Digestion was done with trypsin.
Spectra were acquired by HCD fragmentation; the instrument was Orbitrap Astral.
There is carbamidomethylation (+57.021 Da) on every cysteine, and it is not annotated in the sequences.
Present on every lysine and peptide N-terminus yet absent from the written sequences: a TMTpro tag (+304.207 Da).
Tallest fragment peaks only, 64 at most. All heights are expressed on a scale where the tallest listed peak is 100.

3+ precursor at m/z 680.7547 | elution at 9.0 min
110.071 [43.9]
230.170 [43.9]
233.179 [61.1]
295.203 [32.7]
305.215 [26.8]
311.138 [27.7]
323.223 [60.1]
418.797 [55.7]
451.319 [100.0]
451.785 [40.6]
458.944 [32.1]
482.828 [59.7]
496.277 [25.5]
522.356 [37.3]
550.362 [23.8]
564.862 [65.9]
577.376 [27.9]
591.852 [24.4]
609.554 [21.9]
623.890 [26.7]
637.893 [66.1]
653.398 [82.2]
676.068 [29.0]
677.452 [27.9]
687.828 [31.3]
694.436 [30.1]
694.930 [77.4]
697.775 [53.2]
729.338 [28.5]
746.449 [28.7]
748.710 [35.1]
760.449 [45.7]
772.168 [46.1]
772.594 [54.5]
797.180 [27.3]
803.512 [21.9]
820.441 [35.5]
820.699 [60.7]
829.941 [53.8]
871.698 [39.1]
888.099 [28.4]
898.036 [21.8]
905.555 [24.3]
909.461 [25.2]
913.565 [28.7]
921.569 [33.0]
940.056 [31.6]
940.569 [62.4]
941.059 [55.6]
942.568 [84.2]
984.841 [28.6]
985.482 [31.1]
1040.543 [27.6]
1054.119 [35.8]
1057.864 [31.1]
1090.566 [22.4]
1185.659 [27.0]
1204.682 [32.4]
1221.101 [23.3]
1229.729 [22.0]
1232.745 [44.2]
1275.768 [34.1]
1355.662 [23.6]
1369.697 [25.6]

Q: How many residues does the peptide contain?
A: It contains 9 residues.

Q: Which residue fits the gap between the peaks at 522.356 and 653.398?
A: The gap is 131.042, which matches methionine (M), residue mass 131.040.

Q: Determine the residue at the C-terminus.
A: K, that is, lysine.

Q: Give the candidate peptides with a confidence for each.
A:
1. KVQYFLMAK (0.99)

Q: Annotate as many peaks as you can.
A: 451.319 is y(1); 653.398 is y(3); 637.893 is b(5)^2; 482.828 is b(3)^2; 418.797 is b(2)^2; 522.356 is y(2); 1204.682 is y(7); 694.436 is b(6)^2; 913.565 is y(5); 305.215 is tag ion

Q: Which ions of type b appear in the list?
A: b2, b3, b5 and b6.

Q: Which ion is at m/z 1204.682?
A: For m/z 1204.682, the assignment is y(7): the last 7 residues (QYFLMAK), charge 1+.

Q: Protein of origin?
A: Laforin (EPM2A, O95278), residues 291 to 299.